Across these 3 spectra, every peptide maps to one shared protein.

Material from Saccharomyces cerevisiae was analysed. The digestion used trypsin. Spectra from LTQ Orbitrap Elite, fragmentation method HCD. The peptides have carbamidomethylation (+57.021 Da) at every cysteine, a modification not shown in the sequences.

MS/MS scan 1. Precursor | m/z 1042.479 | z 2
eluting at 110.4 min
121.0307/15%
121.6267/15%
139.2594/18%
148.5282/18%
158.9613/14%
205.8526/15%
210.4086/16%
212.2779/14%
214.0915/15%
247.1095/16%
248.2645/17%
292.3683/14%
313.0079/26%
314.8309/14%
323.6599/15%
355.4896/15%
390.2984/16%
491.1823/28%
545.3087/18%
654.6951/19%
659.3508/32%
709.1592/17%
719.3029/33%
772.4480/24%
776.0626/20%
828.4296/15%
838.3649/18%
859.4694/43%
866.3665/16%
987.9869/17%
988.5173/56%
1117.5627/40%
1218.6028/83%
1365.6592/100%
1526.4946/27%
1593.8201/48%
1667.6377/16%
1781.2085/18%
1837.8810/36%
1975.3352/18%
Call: M(ox)VDEK(succ)FTEESINEQIR (confidence 99%)
Peak annotations:
b2	247.1095
b4	491.1823
y4	545.3087
y5	659.3508
b5	719.3029
y6	772.4480
y7	859.4694
b6	866.3665
y8	988.5173
y9	1117.5627
y10	1218.6028
y11	1365.6592
y14	1837.8810

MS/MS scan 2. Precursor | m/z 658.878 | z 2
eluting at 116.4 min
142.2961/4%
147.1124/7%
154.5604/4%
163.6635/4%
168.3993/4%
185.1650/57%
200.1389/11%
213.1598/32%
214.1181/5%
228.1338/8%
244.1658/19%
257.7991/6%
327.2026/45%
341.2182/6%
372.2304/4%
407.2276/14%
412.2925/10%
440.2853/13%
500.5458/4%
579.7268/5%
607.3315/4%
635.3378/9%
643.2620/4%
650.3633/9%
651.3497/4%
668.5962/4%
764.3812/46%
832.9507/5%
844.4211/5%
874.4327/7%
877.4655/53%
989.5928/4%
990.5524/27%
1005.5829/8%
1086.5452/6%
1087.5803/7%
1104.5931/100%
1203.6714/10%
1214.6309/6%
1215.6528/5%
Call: LVNLLEK(succ)YPK (confidence 99%)
Peak annotations:
y1	147.1124
a2	185.1650
int NL-CO	200.1389
b2	213.1598
int VN	214.1181
int NL	228.1338
y2	244.1658
b3	327.2026
int NLL	341.2182
y3	407.2276
a4	412.2925
b4	440.2853
y4	635.3378
parent-NH3²⁺	650.3633
y5	764.3812
y6	877.4655
y7	990.5524
y8	1104.5931
y9	1203.6714

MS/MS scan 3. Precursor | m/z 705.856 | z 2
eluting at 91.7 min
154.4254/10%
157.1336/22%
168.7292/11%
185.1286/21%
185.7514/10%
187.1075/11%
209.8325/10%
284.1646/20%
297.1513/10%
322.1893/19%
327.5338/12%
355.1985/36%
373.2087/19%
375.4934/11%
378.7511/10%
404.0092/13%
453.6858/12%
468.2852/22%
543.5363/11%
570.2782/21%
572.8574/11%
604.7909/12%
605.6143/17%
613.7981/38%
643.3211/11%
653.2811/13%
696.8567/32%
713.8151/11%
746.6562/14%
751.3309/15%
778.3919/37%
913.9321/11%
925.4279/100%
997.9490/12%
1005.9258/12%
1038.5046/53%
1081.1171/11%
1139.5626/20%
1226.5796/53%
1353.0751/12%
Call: ALSTIM(ox)NNK(succ)FR (confidence 99%)
Peak annotations:
a2	157.1336
b2	185.1286
y2	322.1893
b4-H2O	355.1985
b4	373.2087
b5-H2O	468.2852
y8²⁺	570.2782
y9-H2O²⁺	604.7909
y9²⁺	613.7981
parent-H2O²⁺	696.8567
y5	778.3919
y6	925.4279
y7	1038.5046
y8	1139.5626
y9	1226.5796

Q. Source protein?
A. Cytochrome B pre-mRNA-processing protein 6 (CBP6, P07253).

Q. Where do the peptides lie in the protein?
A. LVNLLEKYPK (14-23), MVDEKFTEESINEQIR (91-106), ALSTIMNNKFR (107-117).

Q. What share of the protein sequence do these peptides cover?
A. Of 162 residues, they cover 37 (23%).